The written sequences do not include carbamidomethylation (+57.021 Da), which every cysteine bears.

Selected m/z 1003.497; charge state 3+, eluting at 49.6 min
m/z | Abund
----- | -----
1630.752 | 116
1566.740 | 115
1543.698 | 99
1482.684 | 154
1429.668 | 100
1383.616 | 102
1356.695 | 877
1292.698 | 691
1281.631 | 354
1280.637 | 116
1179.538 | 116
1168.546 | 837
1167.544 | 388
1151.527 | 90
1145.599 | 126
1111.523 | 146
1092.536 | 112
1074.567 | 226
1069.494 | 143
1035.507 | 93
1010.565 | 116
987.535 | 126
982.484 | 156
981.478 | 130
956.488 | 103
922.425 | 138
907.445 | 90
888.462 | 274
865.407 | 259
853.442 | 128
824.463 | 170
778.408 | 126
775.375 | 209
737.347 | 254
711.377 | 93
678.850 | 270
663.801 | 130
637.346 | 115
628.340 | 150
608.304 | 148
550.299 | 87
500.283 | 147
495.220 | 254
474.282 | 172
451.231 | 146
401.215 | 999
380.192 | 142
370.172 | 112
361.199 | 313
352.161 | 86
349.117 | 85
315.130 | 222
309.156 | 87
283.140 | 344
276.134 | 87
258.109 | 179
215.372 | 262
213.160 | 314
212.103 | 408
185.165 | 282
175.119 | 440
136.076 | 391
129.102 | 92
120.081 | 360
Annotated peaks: 175.119: y1 +R, 401.215: y3 +PE, 500.283: y4 +V, 628.340: y5 +Q, 775.375: y6 +M(ox), 888.462: y7 +I, 987.535: y8 +V, 1074.567: y9 +S, 1145.599: y10 +A, 1356.695: y12 +PN, 678.850: y12++, 550.299: b6, 778.408: b8 +DL, 907.445: b9 +E, 1035.507: b10 +Q, 1092.536: b11 +G, 711.377: y6-CH4SO, 824.463: y7-CH4SO, 1010.565: y9-CH4SO, 1292.698: y12-CH4SO, 283.140: internal PNA, 309.156: internal PPN, 315.130: internal EQG, 370.172: internal PNAS, 380.192: internal APPN, 495.220: internal PPNAD, 608.304: internal PPNADL, 120.081: immonium F
Putative peptide: VAPPNADLEQGFQEGVPNASVIM(ox)QVPER (prob. 99%)
Modifications: oxidation on M23 | Explained intensity: 50% | Cleavages seen: 15 of 27 | Protein: Mitochondrial fission factor (MFF, Q9GZY8) | Position in protein: 55-82 | Taxon: Homo sapiens | Observed mass: 3007.469 Da | Order taken from the database: V1-A6, D7-L8, F12-V16, P17-N18, P26-E27
Likely interfering peptide: VLYSNM(ox)LGEENTYLWR (2+, m/z 1002.48): 213.160: b2, 361.199: y2, 474.282: y3, 637.346: y4, 981.478: y7, 1167.544: y9

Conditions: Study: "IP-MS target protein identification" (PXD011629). Sample details: material: SDS-PAGE gel band of immunoprecipitate; treatment: immunoprecipitation with monoclonal antibody; extract: antibody pull-down, in-gel digest. Proteins were subjected to digestion with trypsin. Acquired with HCD fragmentation.